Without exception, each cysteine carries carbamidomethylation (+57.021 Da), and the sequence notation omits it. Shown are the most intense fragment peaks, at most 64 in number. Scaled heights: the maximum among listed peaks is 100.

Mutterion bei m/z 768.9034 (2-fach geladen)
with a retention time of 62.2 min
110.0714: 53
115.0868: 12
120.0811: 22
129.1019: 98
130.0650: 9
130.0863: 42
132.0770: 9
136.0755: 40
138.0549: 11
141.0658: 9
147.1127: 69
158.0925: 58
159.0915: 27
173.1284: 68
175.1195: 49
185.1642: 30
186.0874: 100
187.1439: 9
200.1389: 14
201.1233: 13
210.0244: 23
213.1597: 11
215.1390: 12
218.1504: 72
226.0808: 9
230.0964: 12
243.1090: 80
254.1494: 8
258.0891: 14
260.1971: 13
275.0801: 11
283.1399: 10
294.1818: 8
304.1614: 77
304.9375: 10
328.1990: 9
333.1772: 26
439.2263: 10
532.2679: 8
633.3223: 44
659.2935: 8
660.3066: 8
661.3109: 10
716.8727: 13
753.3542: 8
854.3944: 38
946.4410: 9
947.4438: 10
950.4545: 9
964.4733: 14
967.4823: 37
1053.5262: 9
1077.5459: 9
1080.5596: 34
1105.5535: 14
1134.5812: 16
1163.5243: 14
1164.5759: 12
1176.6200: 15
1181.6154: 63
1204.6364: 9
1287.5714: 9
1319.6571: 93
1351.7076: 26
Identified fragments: no ion series assigned
Match: no reliable match
Measured neutral mass: 1535.792 Da

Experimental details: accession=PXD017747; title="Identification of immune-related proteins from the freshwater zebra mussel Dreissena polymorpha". Species sampled: Dreissena polymorpha. Proteolysis was carried out with trypsin. Instrument | Q Exactive HF.